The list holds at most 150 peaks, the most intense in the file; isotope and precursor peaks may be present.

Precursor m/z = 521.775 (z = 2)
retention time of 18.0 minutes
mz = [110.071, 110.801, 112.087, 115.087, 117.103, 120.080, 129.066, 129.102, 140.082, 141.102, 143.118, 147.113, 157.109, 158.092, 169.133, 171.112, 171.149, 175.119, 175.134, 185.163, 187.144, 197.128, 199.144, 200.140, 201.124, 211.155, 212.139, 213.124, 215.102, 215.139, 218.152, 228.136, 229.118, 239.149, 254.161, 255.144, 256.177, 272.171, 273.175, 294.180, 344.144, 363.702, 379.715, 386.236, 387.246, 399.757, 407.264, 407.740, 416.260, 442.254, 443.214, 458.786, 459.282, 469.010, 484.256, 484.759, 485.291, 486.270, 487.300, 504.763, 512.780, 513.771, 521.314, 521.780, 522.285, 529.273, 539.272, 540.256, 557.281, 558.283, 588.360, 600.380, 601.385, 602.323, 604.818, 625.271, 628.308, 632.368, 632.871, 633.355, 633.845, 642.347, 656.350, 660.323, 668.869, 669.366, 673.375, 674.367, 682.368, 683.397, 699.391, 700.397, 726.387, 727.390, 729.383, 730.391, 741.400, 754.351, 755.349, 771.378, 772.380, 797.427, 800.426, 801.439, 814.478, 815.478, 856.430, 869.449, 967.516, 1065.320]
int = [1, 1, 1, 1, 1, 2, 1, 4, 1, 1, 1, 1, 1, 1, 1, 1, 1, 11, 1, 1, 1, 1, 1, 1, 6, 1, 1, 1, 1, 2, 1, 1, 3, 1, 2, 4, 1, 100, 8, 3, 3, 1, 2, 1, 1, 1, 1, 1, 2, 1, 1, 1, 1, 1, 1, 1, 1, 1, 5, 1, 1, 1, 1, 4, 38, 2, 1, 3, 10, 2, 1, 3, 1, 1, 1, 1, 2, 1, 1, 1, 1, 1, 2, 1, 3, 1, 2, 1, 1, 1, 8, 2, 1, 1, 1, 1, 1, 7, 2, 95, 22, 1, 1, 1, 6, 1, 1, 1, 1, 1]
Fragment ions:
* 175.12 = y1 +R
* 272.17 = y2 +P
* 486.27 = y4 +VD
* 256.18 = b2 +RV
* 442.25 = b3 +W
* 557.28 = b4 +D
* 656.35 = b5 +V
* 771.38 = b6 +D
* 157.11 = y1-H2O
* 158.09 = y1-NH3
* 254.16 = y2-H2O
* 255.14 = y2-NH3
* 239.15 = b2-NH3
* 539.27 = b4-H2O
* 540.26 = b4-NH3
* 754.35 = b6-NH3
* 215.10 = int DV
* 112.09 = imm R-NH3
* 273.18 = y2 isotope
* 558.28 = b4 isotope
* 755.35 = b6-NH3 isotope
* 772.38 = b6 isotope
Putative peptide: RVWDVDPR [confident]
Elemental formula: C46H71N15O13; Share of listed intensity explained: 65%; Bond coverage: 6 of 7; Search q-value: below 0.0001; Protein's organism: Akkermansia muciniphila; Order not fixed by the main ion series: R1-V2

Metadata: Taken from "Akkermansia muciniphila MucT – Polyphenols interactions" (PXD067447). Source organism: Akkermansia muciniphila ATCC BAA-835. Proteolysis was carried out with trypsin. Instrument used: Orbitrap Exploris 480. Fragmentation used: HCD.